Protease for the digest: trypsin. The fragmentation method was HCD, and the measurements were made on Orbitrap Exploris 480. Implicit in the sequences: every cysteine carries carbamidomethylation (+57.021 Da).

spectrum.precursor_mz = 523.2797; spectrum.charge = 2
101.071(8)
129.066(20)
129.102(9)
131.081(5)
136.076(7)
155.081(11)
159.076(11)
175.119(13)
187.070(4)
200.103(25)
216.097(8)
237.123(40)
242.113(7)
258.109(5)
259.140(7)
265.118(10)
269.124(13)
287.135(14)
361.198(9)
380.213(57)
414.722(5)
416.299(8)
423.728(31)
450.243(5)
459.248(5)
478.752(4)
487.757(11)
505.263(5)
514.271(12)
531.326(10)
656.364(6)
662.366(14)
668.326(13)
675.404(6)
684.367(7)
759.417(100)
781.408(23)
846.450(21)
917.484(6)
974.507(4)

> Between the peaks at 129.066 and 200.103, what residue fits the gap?
Here the gap is 71.037, a match for alanine (A) with its residue mass of 71.037.

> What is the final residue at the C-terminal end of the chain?
Arginine, written R.

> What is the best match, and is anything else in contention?
AGASPMDIKR
Confidence in the match: 99%

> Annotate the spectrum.
759.417 → y6
380.213 → y6^2
423.728 → y7^2
200.103 → b3
846.450 → y7
129.066 → b2
662.366 → y5
287.135 → b4
175.119 → y1
269.124 → b4-H2O
514.271 → prec-H2O^2
159.076 → internal AS
487.757 → y9^2
531.326 → y4
416.299 → y3
216.097 → internal GAS
101.071 → a2
259.140 → a4
917.484 → y8
414.722 → y7-H2O^2
459.248 → y8^2
450.243 → y8-H2O^2
131.081 → internal AS-CO
478.752 → y9-H2O^2
974.507 → y9

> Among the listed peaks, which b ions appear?
b2, b3 and b4.

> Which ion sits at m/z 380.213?
At m/z 380.213: y6^2, corresponding to the last 6 residues (PMDIKR), charge 2+.

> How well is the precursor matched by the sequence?
With a calculated m/z of 523.2766, the error comes to +6.0 ppm.

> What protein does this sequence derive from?
Chaperonin GroEL (groEL, Q8A6P8, Bacteroides thetaiotaomicron), residues 108 to 117; it is shared, with other genes numbering 4.